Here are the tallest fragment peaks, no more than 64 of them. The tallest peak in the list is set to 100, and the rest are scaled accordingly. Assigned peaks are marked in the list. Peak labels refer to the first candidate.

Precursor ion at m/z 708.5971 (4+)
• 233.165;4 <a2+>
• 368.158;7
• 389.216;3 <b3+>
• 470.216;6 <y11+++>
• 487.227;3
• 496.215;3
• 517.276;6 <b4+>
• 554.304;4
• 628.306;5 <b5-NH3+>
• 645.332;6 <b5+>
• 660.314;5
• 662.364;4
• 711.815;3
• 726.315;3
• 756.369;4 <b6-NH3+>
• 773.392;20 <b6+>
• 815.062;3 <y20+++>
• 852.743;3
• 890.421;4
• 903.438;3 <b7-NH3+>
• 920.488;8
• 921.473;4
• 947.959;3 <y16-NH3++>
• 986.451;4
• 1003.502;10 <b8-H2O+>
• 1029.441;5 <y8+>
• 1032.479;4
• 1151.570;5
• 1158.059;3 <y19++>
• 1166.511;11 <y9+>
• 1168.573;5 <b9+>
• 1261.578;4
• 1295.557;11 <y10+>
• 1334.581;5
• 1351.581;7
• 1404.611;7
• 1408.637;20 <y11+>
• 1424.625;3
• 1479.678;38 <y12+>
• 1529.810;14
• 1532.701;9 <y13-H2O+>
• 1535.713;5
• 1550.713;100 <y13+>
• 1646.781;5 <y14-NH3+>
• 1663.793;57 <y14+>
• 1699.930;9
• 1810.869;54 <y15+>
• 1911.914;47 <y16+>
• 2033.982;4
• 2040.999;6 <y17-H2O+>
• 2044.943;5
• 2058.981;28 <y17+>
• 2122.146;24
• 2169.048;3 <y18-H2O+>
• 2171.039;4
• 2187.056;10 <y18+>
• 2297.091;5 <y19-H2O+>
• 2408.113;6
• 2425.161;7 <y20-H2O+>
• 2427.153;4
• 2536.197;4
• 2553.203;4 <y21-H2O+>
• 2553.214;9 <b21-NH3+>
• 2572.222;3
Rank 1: LFQQQQFTFIAALEHC[+57.0215]RENAHDK
Posterior probability: 99%
Lower-ranked matches: n/a
Molecular formula: C125H187N37O37S | Calculated monoisotopic mass: 2830.3609 Da | Mass error: -0.6 ppm | Share of listed intensity explained: 75% | Bond coverage: 13 of 22 | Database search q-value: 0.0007 | From protein: Sperm acrosome-associated protein 9 (Spaca9, Q7TPM5) | Precursor neutral mass: 2830.359 Da | Order taken from the database: L1-Q3, C16-K23

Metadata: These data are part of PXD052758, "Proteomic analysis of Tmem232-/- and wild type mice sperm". The material is from Mus musculus. The sample: material: sperm from caudal epididymis; time: 8 weeks old; multiplexed genotypes: Tmem232 knockout and wild type. The digestion used trypsin. The spectra were recorded on timsTOF Pro. Multiply charged fragments may be listed at their singly charged m/z, since the data were charge-deconvoluted.